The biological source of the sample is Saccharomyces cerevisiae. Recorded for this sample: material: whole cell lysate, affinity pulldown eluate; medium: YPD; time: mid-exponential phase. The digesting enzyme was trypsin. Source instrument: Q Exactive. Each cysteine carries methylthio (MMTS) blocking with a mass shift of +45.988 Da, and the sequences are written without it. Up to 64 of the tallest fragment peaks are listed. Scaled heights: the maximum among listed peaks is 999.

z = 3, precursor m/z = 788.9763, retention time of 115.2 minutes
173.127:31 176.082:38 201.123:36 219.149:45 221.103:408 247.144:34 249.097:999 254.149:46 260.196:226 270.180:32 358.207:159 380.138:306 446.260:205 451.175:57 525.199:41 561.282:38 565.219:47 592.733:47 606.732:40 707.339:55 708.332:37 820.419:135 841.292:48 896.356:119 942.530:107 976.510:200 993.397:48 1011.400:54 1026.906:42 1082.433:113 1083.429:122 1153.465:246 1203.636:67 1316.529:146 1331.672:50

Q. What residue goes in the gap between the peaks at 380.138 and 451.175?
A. A difference of 71.037 is observed; it matches alanine (A), residue mass 71.037.

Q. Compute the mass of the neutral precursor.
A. The m/z less the proton mass (1.00728), all multiplied by 3, is 2363.907 Da.

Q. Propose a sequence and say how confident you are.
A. [-17.0265]-QHMANEM[+15.9949]AHYAADCWDGELK
How sure: 99%

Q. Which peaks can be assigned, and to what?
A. y_2 +LK 260.196, y_4 +GE 446.260, y_5 +D 561.282, y_7 +CW 896.356, y_8 +D 1011.400, y_9 +A 1082.433, y_10 +A 1153.465, y_11 +Y 1316.529, y_17++ 993.397, b_2 +[-17.0265]-QH 249.097, b_3 +M 380.138, b_4 +A 451.175, b_5 +N 565.219, b_7 +EM[+15.9949] 841.292, b_9++ +AH 525.199, b_10++ +Y 606.732, a_2 221.103, y_9 13C 1083.429

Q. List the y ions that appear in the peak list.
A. y2, y4, y5, y7, y8, y9, y10, y11 and y17.

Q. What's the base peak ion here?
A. m/z 249.097 = b_2; the first 2 residues (QH), charge 1+.